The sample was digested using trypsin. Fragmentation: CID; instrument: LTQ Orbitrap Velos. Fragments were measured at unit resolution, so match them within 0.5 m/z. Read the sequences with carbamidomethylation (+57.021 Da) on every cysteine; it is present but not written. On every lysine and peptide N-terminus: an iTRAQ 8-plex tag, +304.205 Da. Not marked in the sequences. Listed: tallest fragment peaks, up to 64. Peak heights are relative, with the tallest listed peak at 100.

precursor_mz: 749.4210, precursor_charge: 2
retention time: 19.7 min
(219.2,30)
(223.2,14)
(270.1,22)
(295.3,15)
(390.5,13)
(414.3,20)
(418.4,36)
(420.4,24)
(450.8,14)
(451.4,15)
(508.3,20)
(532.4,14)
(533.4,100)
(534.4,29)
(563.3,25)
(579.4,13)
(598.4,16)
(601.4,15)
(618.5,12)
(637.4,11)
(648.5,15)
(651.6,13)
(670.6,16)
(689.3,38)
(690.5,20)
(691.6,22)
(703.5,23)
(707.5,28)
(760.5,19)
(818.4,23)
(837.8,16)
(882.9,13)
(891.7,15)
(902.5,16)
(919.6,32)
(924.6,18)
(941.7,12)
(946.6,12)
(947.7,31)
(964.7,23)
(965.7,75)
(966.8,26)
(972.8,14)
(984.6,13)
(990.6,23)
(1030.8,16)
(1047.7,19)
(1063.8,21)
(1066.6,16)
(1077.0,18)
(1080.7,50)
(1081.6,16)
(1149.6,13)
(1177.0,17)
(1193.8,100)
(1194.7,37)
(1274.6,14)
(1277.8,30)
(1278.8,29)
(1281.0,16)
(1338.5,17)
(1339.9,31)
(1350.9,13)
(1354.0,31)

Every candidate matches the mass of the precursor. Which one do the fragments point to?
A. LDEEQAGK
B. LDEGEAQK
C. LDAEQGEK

A

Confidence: very high, 99%
What each peak is:
a1	390.5
b1	418.4
y1	451.4
y2	508.3
b2	533.4
b2 iso1	534.4
y3	579.4
y4	707.5
b5-NH3	902.5
b5	919.6
y6	965.7
y6 iso1	966.8
b6	990.6
b7	1047.7
y7	1080.7
y7 iso1	1081.6